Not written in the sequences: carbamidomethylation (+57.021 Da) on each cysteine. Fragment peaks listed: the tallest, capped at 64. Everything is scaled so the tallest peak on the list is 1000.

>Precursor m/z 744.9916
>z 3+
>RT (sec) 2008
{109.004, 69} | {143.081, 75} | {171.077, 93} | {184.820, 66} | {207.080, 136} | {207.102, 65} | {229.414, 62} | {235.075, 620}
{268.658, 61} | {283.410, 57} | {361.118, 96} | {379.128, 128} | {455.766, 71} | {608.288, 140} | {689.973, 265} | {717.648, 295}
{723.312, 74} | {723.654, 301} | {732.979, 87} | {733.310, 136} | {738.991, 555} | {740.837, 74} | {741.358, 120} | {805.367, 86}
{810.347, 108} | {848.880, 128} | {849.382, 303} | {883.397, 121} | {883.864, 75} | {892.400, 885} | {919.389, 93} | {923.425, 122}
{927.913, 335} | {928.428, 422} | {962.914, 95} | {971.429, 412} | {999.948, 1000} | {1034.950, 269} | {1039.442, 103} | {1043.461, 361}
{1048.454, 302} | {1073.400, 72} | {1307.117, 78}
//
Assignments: 608.288 -> y(6), 723.312 -> y(7), 810.347 -> y(8), 923.425 -> y(9), 740.837 -> y(14)++, 805.367 -> y(15)++, 848.880 -> y(16)++, 892.400 -> y(17)++, 927.913 -> y(18)++, 971.429 -> y(19)++, 999.948 -> y(20)++, 1043.461 -> y(21)++, 235.075 -> b(2), 379.128 -> b(4), 883.397 -> y(17)-H2O++, 919.389 -> y(18)-NH3++, 962.914 -> y(19)-NH3++, 1034.950 -> y(21)-NH3++, 171.077 -> b(2)-CH4SO, 361.118 -> b(4)-H2O, 207.080 -> a(2), 723.654 -> precursor-CH4SO+++, 738.991 -> precursor-H2O+++
Proposed peptide: M[Oxidation]SGSASSENREGTLSDSTGSEK (prob. 0.99)
Elemental formula: C84H141N27O42S
Theoretical neutral mass: 2231.9448 Da
Precursor error: +3.6 ppm
Explained intensity: 69%
Bond coverage: 12 of 21
Neutral mass: 2231.953 Da
Order not shown by the fragments: N9-T13, S17-K22

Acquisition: The sample was prepared from Homo sapiens. Sample details: material: colorectal tissue, microdissected cells (FFPE); clinical group: adenoma. The peptides come from proteins digested with trypsin. Precursor fragmentation: HCD.